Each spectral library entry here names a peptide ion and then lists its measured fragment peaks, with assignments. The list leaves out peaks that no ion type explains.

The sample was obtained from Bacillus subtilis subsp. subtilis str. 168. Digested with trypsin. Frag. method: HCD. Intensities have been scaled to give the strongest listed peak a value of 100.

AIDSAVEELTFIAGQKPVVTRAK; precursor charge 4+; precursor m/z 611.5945
BEGIN PEAKS
m_z: 101.071, rel: 10, ann: Q immonium
m_z: 102.055, rel: 13, ann: E immonium
m_z: 120.081, rel: 51, ann: F immonium
m_z: 129.102, rel: 69, ann: y1-18
m_z: 157.133, rel: 78, ann: a2
m_z: 185.128, rel: 28, ann: b2
m_z: 201.123, rel: 19, ann: y2-17
m_z: 256.092, rel: 31, ann: internal-DSA-18
m_z: 257.124, rel: 8, ann: internal-AGQ
m_z: 274.103, rel: 17, ann: internal-DSA
m_z: 300.153, rel: 11, ann: b3
m_z: 373.171, rel: 8, ann: internal-DSAV
m_z: 475.297, rel: 8, ann: y4
m_z: 542.339, rel: 8, ann: y10^2
m_z: 574.371, rel: 7, ann: y5
m_z: 577.853, rel: 24, ann: y11^2
m_z: 634.395, rel: 17, ann: y12^2
m_z: 707.930, rel: 18, ann: y13^2
m_z: 753.465, rel: 6, ann: y7-17
m_z: 758.453, rel: 18, ann: y14^2
m_z: 758.955, rel: 21, ann: y14^2+i
m_z: 770.486, rel: 100, ann: y7
m_z: 814.990, rel: 8, ann: y15^2
m_z: 879.521, rel: 10, ann: y16^2
m_z: 898.581, rel: 15, ann: y8
m_z: 944.038, rel: 15, ann: y17^2
m_z: 993.577, rel: 6, ann: y18^2
m_z: 1083.663, rel: 19, ann: y10
m_z: 1154.698, rel: 24, ann: y11
m_z: 1267.778, rel: 8, ann: y12
END PEAKS
How sure: almost certain